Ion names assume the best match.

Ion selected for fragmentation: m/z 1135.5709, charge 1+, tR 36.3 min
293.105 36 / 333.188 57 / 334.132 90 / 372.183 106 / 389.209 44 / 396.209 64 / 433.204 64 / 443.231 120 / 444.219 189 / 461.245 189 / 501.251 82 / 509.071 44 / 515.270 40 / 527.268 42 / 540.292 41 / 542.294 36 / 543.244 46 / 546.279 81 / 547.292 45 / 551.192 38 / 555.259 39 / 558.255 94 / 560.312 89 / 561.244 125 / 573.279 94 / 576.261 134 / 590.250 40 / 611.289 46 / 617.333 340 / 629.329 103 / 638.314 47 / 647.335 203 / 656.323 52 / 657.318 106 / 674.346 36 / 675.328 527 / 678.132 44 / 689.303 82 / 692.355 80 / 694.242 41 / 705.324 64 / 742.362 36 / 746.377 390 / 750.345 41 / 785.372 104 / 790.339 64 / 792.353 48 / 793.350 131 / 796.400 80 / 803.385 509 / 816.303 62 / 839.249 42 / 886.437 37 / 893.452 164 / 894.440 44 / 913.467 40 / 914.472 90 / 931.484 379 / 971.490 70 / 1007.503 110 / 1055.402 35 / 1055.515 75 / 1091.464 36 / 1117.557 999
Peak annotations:
333.19	y2 +KW
461.25	y3 +Q
560.31	y4 +V
617.33	y5 +G
746.38	y6 +E
893.45	y7 +F
576.26	b5
675.33	b6 +V
803.39	b7 +Q
931.48	b8 +K
443.23	y3-H2O
558.26	b5-H2O
657.32	b6-H2O
785.37	b7-H2O
913.47	b8-H2O
647.34	a6
1117.56	parent-H2O
334.13	FEG internal
433.20	FEGV internal
Best candidate: ELFEGVQKW (high, 99%)
Formula: C54H78N12O15; Intensity explained: 62%; Bonds covered: 7 of 8; From protein: Protein regulator of cytokinesis 1 (PRC1, O43663); Neutral mass: 1134.564 Da; Residues whose order the peaks leave open: E1-L2

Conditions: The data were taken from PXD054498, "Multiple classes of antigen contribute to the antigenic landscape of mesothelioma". Species: Homo sapiens. The sample: material: pleural effusion cells; clinical group: epithelioid malignant pleural mesothelioma; extract: HLA class I peptides (W6/32 immunoprecipitation). The workflow contained no protease digestion step. Instrument used: Bruker Daltonics timsTOF series.